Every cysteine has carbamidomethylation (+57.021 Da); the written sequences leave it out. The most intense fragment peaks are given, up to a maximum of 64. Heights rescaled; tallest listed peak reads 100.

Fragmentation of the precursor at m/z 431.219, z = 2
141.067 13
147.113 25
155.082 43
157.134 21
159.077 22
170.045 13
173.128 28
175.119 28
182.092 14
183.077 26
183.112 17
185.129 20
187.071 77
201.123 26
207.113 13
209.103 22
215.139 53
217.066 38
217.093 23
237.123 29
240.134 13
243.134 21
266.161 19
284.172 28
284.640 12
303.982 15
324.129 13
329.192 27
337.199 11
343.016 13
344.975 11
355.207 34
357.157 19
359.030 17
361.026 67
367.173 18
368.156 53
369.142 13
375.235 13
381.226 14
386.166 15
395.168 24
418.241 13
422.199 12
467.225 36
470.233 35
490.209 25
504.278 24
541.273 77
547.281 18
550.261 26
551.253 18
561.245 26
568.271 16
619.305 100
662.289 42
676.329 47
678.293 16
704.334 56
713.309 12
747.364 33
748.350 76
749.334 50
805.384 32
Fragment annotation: 175.119 y1, 375.235 y3, 504.278 y4, 619.305 y5, 748.350 y6, 243.134 b2, 215.139 a2
Sequence: IEDEVTR (very strong)
Bond coverage: 5 of 6
Observed mass: 860.423 Da
Probably co-isolated: QAGEVTYADAHK [z=3] - 147.113 y1, 284.172 y2, 355.207 y3, 386.166 b4, 470.233 y4, 541.273 y5, 704.334 y6, 805.384 y7

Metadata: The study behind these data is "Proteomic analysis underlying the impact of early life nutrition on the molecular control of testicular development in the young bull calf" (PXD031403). The sample analysed here came from Bos taurus. Proteins were proteolysed with trypsin. Run on Q Exactive, fragmented with HCD.